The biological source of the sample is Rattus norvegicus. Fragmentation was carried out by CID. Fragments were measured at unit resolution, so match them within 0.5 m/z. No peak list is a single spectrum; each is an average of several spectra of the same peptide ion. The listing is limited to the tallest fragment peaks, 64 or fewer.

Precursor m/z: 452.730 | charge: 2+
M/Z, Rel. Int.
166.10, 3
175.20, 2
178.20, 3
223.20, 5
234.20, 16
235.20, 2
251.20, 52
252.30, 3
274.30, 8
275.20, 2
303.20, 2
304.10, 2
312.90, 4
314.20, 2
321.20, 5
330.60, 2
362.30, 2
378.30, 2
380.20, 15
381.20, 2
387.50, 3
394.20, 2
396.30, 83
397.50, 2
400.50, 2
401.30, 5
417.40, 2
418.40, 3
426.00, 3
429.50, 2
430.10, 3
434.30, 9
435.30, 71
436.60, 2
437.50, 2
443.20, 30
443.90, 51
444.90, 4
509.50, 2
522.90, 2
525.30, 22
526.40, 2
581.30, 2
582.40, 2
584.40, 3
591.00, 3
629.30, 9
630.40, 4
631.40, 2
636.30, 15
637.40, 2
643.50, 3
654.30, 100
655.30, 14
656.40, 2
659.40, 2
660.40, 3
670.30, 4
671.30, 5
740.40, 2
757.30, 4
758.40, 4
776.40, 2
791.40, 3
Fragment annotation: 223.20 = a2 | 234.20 = y2 | 251.20 = b2 | 303.20 = y3-H2O | 321.20 = y3 | 362.30 = b3-H2O | 380.20 = b3 | 381.20 = b3 13C | 396.30 = y7 2+ | 443.90 = p-H2O 2+ | 525.30 = y5 | 526.40 = y5 13C | 584.40 = b5 | 636.30 = y6-H2O | 654.30 = y6 | 655.30 = y6 13C | 671.30 = b6 | 740.40 = b7-H2O | 758.40 = b7 | 791.40 = y7
Leading candidate: LHEGFSSK, secure, 99%
Modifications: none; Calculated mass: 903.4450 Da; Bond coverage: 6 of 7; Protein match: Coagulation factor XII (F12, D3ZTE0); Species: Rattus norvegicus; Residues the ladder does not order: G4-F5